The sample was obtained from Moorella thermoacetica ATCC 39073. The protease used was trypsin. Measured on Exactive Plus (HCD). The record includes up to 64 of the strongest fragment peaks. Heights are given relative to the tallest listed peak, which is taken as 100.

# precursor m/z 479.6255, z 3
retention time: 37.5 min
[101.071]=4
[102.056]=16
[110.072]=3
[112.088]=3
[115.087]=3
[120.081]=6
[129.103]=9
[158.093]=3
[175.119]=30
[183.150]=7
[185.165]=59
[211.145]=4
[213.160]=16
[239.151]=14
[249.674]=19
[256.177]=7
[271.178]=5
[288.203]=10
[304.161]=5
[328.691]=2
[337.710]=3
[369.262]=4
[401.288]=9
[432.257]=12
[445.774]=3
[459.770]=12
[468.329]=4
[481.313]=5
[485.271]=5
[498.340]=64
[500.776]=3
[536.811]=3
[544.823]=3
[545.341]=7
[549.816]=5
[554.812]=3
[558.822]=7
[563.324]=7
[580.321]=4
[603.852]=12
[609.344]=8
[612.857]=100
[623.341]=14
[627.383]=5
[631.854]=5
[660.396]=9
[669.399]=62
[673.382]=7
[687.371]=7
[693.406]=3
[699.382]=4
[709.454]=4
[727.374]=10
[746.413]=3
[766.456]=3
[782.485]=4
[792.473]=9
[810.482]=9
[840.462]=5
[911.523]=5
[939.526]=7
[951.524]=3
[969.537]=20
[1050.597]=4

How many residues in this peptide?
Length: 13 residues.

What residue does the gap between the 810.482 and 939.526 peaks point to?
It works out to 129.044, which fits glutamate (E) (residue mass 129.043).

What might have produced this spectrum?
VLVRPSGTEPIIR
Match confidence: 99%

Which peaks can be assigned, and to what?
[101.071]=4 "unknown"
[102.056]=16 "Imm-E"
[110.072]=3 "unknown"
[112.088]=3 "Imm-R-17"
[115.087]=3 "unknown"
[120.081]=6 "unknown"
[129.103]=9 "unknown"
[158.093]=3 "y1-17"
[175.119]=30 "y1"
[183.150]=7 "PI-28 internal"
[185.165]=59 "a2"
[211.145]=4 "PI internal"
[213.160]=16 "b2"
[239.151]=14 "unknown"
[249.674]=19 "y4^2"
[256.177]=7 "VR internal"
[271.178]=5 "y2-17"
[288.203]=10 "y2"
[304.161]=5 "unknown"
[328.691]=2 "unknown"
[337.710]=3 "unknown"
[369.262]=4 "LVR internal"
[401.288]=9 "y3"
[432.257]=12 "unknown"
[445.774]=3 "unknown"
[459.770]=12 "unknown"
[468.329]=4 "b4"
[481.313]=5 "y4-17"
[485.271]=5 "y9^2"
[498.340]=64 "y4"
[500.776]=3 "unknown"
[536.811]=3 "unknown"
[544.823]=3 "unknown"
[545.341]=7 "unknown"
[549.816]=5 "unknown"
[554.812]=3 "y10-17^2"
[558.822]=7 "unknown"
[563.324]=7 "y10^2"
[580.321]=4 "unknown"
[603.852]=12 "y11-18^2"
[609.344]=8 "unknown"
[612.857]=100 "y11^2"
[623.341]=14 "unknown"
[627.383]=5 "y5"
[631.854]=5 "unknown"
[660.396]=9 "y12-18^2"
[669.399]=62 "y12^2"
[673.382]=7 "unknown"
[687.371]=7 "unknown"
[693.406]=3 "unknown"
[699.382]=4 "unknown"
[709.454]=4 "unknown"
[727.374]=10 "unknown"
[746.413]=3 "unknown"
[766.456]=3 "unknown"
[782.485]=4 "a8"
[792.473]=9 "b8-18"
[810.482]=9 "b8"
[840.462]=5 "unknown"
[911.523]=5 "unknown"
[939.526]=7 "b9"
[951.524]=3 "y9-18"
[969.537]=20 "y9"
[1050.597]=4 "unknown"